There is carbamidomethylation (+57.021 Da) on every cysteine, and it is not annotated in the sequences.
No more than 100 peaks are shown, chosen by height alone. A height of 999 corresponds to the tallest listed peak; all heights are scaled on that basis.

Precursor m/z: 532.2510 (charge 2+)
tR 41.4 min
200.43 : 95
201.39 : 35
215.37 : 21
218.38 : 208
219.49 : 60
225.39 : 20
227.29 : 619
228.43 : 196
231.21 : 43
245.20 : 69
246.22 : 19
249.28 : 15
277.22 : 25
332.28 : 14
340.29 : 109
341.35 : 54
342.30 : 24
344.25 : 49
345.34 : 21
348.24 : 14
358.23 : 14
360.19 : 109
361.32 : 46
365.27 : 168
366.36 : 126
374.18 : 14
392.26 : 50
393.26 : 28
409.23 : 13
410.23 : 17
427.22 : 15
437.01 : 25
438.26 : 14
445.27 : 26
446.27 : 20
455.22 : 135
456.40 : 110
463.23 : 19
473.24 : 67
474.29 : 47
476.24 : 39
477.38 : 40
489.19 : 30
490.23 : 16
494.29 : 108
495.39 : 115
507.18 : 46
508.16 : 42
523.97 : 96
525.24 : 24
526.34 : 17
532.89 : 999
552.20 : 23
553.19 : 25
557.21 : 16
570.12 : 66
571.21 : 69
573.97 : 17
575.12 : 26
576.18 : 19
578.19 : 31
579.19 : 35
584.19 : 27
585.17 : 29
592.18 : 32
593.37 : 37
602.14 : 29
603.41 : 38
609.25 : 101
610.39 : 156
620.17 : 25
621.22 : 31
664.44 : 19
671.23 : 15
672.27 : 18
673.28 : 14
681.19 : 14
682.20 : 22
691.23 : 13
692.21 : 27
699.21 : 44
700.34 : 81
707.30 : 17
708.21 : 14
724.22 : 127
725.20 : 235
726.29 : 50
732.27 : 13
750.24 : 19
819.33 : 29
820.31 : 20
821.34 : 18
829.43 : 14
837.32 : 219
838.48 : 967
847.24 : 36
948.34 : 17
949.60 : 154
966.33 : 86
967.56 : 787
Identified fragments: 218.38 is y2 | 365.27 is y3 | 494.29 is y4 | 609.25 is y5 | 724.22 is y6 | 837.32 is y7 | 966.33 is y8 | 227.29 is b2 | 340.29 is b3 | 455.22 is b4 | 570.12 is b5 | 699.21 is b6 | 476.24 is y4-H2O | 819.33 is y7-H2O | 552.20 is b5-H2O | 820.31 is y7-H2O M+1
Best hit: PELDDEFAK (0.99)
PTMs: none | Precursor error: +0.5 ppm | Protein match: Trigger factor (tig, P80698) | Location: 248-256 | Taxon: Bacillus subtilis | Precursor neutral mass: 1062.487 Da | Termini: one end was not made by the enzyme

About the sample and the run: The sample originates from Bacillus subtilis subsp. subtilis NCIB 3610 = ATCC 6051 = DSM 10. The sample: strain: NCIB 3610; material: pellicle biofilm cells; time: 28 h. The protein sample was treated with trypsin for digestion. Fragmentation was carried out by HCD. MS2 resolution: low (0.5 m/z tolerance).